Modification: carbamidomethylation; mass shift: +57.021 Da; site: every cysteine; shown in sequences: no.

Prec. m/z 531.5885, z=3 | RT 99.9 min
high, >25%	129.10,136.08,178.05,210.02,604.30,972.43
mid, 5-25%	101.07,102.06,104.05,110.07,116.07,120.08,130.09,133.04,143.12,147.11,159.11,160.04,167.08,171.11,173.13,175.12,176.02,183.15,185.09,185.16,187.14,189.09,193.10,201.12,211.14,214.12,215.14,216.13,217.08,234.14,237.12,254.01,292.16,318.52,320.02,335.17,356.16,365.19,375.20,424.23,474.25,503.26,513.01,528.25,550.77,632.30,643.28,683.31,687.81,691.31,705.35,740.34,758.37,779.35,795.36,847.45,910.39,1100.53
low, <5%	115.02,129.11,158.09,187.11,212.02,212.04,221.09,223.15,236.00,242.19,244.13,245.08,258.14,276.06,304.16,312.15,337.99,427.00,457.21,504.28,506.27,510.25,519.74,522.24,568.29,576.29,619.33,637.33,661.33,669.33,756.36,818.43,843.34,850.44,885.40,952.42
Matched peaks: y1-H2O at 129.10; imm Y at 136.08; y8 at 972.43; a2 at 173.13; y1 at 147.11; y2 at 234.14; y1-NH3 at 130.09; imm E at 102.06; y12^2 at 740.34; b2 at 201.12; y4 at 528.25; imm M at 104.05; y3 at 365.19; y5 at 643.28; y9^2 at 550.77; y2-H2O at 216.13; y10^2 at 632.30; y11-H2O^2 at 687.81; y9 at 1100.53; y6 at 756.36; b3-H2O at 312.15; y7 at 885.40
Peptide: LSEYKSELDYMSK
Conf.: almost certain, 99%
Backbone bonds with an ion: 12 of 12
Source protein: Titin (Ttn, A2ASS6)
Residues: 34004-34016

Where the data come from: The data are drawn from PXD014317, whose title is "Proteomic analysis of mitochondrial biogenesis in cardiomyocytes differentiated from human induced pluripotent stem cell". Species listed for the study: Homo sapiens and Mus musculus. Conditions of this sample: material: heart; time: neonatal (postnatal day 1); extract: mitochondria-enriched protein extract. The protein sample was treated with trypsin for digestion. Source instrument: Q Exactive.